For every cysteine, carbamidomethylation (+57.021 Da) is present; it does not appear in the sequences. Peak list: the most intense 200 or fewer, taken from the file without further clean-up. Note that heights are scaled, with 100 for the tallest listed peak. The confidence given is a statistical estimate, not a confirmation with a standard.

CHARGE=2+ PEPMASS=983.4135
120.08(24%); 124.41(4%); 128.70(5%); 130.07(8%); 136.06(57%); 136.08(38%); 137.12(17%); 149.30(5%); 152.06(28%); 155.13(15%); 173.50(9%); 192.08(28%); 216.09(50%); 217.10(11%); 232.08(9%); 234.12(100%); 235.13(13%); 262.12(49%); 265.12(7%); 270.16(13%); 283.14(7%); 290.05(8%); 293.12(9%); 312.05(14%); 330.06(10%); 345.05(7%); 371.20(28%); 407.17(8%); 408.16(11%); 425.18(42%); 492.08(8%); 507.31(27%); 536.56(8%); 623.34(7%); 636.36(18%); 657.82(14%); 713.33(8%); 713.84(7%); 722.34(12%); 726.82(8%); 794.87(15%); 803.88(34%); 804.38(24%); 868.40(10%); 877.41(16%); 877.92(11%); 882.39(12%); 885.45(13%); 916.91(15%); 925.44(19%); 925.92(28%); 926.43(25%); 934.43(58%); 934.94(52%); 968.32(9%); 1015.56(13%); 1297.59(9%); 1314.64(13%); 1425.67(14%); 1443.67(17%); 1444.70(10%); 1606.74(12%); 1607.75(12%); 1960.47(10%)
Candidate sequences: {"NFYES(ph)DDDQK(+8)EK(+8)TDK(+8)": "high, 99%"}
Molecular formula: C60[13C]18H117N14[15N]6O36P; Explained intensity: 57%; Backbone bonds with an ion: 7 of 14; Protein match: AP-3 complex subunit beta-1 (AP3B1, O00203); Protein positions: 272-286; Organism: Homo sapiens; Neutral mass: 1964.812 Da; Residues the ladder does not order: N1-F2, E4-K10
Fragment ions: 155.13 y1; 270.16 y2; 371.20 y3; 507.31 y4; 636.36 y5; 262.12 b2; 425.18 b3; 137.12 y1-H2O; 657.82 y11-H3PO4++; 1443.67 y12-H3PO4; 722.34 y12-H3PO4++; 1606.74 y13-H3PO4; 803.88 y13-H3PO4++; 877.41 y14-H3PO4++; 407.17 b3-H2O; 408.16 b3-NH3; 234.12 a2; 934.43 prec-H3PO4++; 265.12 YE-CO internal; 293.12 YE internal; 120.08 F immonium; 136.08 Y immonium; 235.13 a2 iso1; 804.38 y13-H3PO4++ iso1; 877.92 y14-H3PO4++ iso1; 934.94 prec-H3PO4++ iso1; 1607.75 y13-H3PO4 iso1

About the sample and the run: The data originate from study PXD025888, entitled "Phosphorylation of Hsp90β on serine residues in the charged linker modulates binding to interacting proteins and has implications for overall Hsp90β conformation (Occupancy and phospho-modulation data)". This one is from Homo sapiens. Spectra from Orbitrap Fusion.